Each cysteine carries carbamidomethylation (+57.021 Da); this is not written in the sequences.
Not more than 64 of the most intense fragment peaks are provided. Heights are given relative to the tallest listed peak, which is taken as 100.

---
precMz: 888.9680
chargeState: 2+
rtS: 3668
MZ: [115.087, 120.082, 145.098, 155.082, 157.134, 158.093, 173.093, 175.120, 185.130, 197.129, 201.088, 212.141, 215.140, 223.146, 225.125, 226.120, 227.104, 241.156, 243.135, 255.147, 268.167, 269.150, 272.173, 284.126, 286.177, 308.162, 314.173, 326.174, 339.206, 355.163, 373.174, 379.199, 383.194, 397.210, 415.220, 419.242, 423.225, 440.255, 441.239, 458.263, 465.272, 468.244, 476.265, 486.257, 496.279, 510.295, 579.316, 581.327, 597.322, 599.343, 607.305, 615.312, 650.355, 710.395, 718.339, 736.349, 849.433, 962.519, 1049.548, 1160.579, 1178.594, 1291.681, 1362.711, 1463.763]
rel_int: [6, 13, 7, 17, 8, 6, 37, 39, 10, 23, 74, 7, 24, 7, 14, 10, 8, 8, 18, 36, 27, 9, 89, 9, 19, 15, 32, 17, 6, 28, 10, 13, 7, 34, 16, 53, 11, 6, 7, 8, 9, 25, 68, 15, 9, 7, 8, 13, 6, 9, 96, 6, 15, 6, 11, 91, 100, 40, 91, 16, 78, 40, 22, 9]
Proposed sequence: AELTALESLIEMGFPR (prob. 99%)
Modified residues: none
Molecular formula: C79H129N19O25S
Precursor mass error: +4.9 ppm
Explained intensity: 81%
Cleavages seen: 14 of 15
Protein: UBX domain-containing protein 1 (UBXN1, Q04323)
Protein positions: 2-17
Observed mass: 1775.921 Da
Peaks accounted for:
849.43: y7
607.31: y5
736.35: y6
1049.55: y9
272.17: y2
1178.59: y10
201.09: b2
476.27: y4
419.24: y3
1291.68: y11
962.52: y8
175.12: y1
173.09: a2
255.15: y2-NH3
397.21: b4-H2O
314.17: b3
468.24: b5-H2O
215.14: internal-LT
197.13: internal-LT-H2O
1362.71: y12
286.18: a3
243.14: internal-EL
415.22: b4
1160.58: y10-H2O
486.26: b5
225.13: internal-EL-H2O
581.33: b6-H2O
120.08: imm. F
718.34: y6-H2O
185.13: internal-AL
599.34: b6
1463.76: y13
157.13: internal-AL-CO
458.26: a5
158.09: y1-NH3

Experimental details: Biological source: Homo sapiens. The proteins had been digested by trypsin. The experiment used HCD for fragmentation.